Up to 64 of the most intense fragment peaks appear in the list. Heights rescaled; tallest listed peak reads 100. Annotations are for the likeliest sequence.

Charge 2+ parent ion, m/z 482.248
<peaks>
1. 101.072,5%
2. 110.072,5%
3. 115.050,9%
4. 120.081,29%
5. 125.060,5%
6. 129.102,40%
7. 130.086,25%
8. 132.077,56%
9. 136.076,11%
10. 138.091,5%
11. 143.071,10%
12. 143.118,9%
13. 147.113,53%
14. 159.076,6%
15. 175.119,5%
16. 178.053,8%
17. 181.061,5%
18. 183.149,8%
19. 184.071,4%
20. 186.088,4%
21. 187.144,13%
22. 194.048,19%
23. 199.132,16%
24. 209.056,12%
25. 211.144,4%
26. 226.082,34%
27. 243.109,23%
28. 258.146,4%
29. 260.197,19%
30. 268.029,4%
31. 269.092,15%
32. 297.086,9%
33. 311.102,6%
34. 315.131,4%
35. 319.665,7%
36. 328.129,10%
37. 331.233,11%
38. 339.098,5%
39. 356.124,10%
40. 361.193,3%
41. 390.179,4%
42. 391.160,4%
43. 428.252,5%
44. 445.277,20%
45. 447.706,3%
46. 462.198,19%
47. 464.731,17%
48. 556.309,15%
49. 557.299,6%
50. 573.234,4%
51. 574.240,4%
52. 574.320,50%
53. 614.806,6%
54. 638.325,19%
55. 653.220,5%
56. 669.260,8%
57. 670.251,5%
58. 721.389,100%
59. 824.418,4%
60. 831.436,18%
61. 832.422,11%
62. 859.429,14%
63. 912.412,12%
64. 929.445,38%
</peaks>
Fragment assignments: {"147.11": "y1", "260.20": "y2", "331.23": "y3", "445.28": "y4", "574.32": "y5", "721.39": "y6", "243.11": "b2", "390.18": "b3", "129.10": "y1-H2O", "130.09": "y1-NH3", "428.25": "y4-NH3", "556.31": "y5-H2O", "557.30": "y5-NH3", "831.44": "y7-H2O", "832.42": "y7-NH3", "226.08": "b2-NH3", "186.09": "int NA", "315.13": "int ENA", "391.16": "int FEN", "462.20": "int FENA", "101.07": "Imm-Q", "120.08": "Imm-F"}
Best candidate: NQFENAIK 99%
PTMs: none; Elemental formula: C42H66N12O14; Theoretical neutral mass: 962.4821 Da; Share of listed intensity explained: 54%; Bonds covered: 6 of 7; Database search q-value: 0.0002; Protein: Tetratricopeptide repeat-containing protein (SAMN05444388_101881, A0A1M6PWM6); Order not fixed by the main ion series: N1-Q2

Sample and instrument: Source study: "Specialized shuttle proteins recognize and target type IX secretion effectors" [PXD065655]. Taxon: Flavobacterium johnsoniae. Experimental condition: strain: CJ1827 (streptomycin-resistant derivative of ATCC 17061); material: cell lysate; medium: Casitone Yeast Extract (CYE); extract: anti-GFP co-immunoprecipitation after DSSO cross-linking. The sample was digested using trypsin. Data acquired on Q Exactive Plus. Fragment m/z values are singly charged equivalents where a charge could be assigned, and as recorded otherwise.